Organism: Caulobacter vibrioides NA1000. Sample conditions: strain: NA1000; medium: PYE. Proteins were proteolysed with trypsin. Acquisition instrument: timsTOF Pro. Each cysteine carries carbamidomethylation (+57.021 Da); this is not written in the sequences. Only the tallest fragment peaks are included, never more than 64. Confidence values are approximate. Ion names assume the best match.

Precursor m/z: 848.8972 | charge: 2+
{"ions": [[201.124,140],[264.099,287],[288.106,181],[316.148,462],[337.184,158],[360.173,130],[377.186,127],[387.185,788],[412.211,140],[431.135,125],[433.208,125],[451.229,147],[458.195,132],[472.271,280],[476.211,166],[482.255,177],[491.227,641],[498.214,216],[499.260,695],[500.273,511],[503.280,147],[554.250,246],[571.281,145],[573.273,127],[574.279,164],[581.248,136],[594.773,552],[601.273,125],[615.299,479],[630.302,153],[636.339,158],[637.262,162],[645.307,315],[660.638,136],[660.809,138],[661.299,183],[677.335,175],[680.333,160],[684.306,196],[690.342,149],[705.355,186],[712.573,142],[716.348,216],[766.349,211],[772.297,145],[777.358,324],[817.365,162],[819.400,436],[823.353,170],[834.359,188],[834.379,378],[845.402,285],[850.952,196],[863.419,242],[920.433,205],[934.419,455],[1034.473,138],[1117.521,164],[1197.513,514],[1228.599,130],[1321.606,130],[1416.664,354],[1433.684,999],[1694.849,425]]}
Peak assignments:
264.10 y2 +MN
377.19 y3 +L
491.23 y4 +N
777.36 y8
834.38 y9 +G
1197.51 y12 +DTF
201.12 b2 +VT
316.15 b3 +D
387.19 b4 +A
500.27 b5 +I
615.30 b6 +D
716.35 b7 +T
863.42 b8 +F
920.43 b9 +G
1034.47 b11 +GG
1433.68 b15
645.31 y6-H2O
817.37 y9-NH3
482.26 b5-H2O
845.40 b8-H2O
1117.52 b12-H2O
1416.66 b15-NH3
Peptide: VTDAIDTFGGGTANLMN (almost certain, 99%)
Modified residues: none
Explained intensity: 48%
Bond coverage: 12 of 16
Protein: TonB-dependent receptor (CCNA_02910, A0A0H3CBS1)
Species: Caulobacter vibrioides
Precursor neutral mass: 1695.780 Da
Order taken from the database: V1-T2, T12-A13, M16-N17